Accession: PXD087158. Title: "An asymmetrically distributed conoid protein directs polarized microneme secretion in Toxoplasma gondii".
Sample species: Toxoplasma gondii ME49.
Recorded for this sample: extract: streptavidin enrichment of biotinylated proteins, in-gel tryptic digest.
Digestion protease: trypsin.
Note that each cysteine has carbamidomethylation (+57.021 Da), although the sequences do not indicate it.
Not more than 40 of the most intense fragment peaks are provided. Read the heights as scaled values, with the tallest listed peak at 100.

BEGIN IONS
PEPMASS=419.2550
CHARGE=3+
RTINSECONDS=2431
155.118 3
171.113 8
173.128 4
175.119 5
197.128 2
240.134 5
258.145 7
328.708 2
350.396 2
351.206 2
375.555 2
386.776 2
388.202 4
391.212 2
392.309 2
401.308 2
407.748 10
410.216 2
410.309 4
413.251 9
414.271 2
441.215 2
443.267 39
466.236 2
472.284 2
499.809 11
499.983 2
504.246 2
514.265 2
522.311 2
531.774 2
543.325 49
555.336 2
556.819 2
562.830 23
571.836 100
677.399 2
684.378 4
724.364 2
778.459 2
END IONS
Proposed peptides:
1. LGSLAIEGALRR	0.99
Modifications: none
Theoretical neutral mass: 1254.7408 Da
Precursor mass error: +1.9 ppm
Matched intensity: 83%
Bond coverage: 7 of 11
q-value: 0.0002
Source protein: Acetyl-CoA acetyltransferase (TGME49_301120, A0A125YTZ3)
Protein positions: 48-59
Organism: Toxoplasma gondii
Neutral mass: 1254.743 Da
Order taken from the database: E7-R11
Fragment assignments: 171.113 = b2, 175.119 = y1, 240.134 = b3-H2O, 258.145 = b3, 351.206 = y6^2+, 407.748 = y7^2+, 413.251 = precursor-H2O^3+, 443.267 = y8^2+, 499.809 = y9^2+, 543.325 = y10^2+, 555.336 = y5-NH3, 562.830 = y11-H2O^2+, 571.836 = y11^2+, 684.378 = y6-NH3